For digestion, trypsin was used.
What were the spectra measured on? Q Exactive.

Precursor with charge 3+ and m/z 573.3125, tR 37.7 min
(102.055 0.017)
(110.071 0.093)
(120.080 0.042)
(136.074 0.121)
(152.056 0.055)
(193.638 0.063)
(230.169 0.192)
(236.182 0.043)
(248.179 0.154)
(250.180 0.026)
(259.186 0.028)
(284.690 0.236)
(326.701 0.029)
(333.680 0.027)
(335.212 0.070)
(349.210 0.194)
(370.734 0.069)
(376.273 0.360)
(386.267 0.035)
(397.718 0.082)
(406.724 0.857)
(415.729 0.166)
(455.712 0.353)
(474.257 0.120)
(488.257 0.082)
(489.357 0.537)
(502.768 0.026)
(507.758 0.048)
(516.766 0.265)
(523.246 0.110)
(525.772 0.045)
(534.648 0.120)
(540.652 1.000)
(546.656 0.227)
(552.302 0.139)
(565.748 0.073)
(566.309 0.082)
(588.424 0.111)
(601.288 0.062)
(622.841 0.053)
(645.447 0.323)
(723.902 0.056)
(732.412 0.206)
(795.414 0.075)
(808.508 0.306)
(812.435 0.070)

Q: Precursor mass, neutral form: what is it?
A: 1716.916 Da = 3 × (m/z − 1.00728).

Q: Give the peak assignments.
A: 376.273: y1 | 489.357: y2 | 588.424: y3 | 645.447: y4 | 808.508: y5 | 386.267: b1 | 193.638: b1^2+ | 250.180: b2^2+ | 333.680: b3^2+ | 455.712: b5^2+ | 565.748: b7^2+ | 601.288: y8-H2O^2+ | 284.690: b3-H3PO4^2+ | 349.210: b4-H3PO4^2+ | 812.435: b5-H3PO4 | 406.724: b5-H3PO4^2+ | 488.257: b6-H3PO4^2+ | 516.766: b7-H3PO4^2+ | 622.841: b9-H3PO4^2+ | 540.652: prec-H3PO4^3+ | 102.055: immonium E | 136.074: immonium Y | 230.169: tag ion

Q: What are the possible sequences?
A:
1) (+229.16)-RLS(+79.97)EDYGVLK(+229.16) - very high, 99%

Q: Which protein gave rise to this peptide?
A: Peroxiredoxin-2 (PRDX2, P32119), residues 110 to 119.